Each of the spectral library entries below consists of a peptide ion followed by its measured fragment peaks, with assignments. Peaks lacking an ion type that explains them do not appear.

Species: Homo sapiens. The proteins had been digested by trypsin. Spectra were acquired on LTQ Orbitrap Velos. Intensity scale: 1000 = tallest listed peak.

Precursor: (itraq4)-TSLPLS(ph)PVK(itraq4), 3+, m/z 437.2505
(145.109, 84) "whole tag"
(211.144, 43) "internal LP"
(244.172, 245) "y3^2"
(246.157, 54) "b1"
(278.683, 239) "y4-H3PO4^2"
(291.215, 652) "y1"
(315.178, 57) "b2-H2O"
(333.190, 238) "b2"
(335.225, 52) "y5-H3PO4^2"
(383.751, 82) "y6-H3PO4^2"
(390.284, 495) "y2"
(404.592, 386) "prec-H3PO4^3"
(418.279, 315) "a3"
(428.263, 197) "b3-H2O"
(446.273, 1000) "b3"
(487.336, 154) "y3"
(556.358, 130) "y4-H3PO4"
(669.442, 172) "y5-H3PO4"
(766.494, 47) "y6-H3PO4"
Reliability: very high, 99%

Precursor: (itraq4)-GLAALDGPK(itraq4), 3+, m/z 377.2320
(145.108, 216) "whole tag"
(194.638, 208) "y2^2"
(223.148, 68) "y3^2"
(291.215, 735) "y1"
(386.252, 100) "b3"
(388.268, 792) "y2"
(428.263, 1000) "y3-NH3"
(673.401, 67) "y5"
Reliability: very high, 99%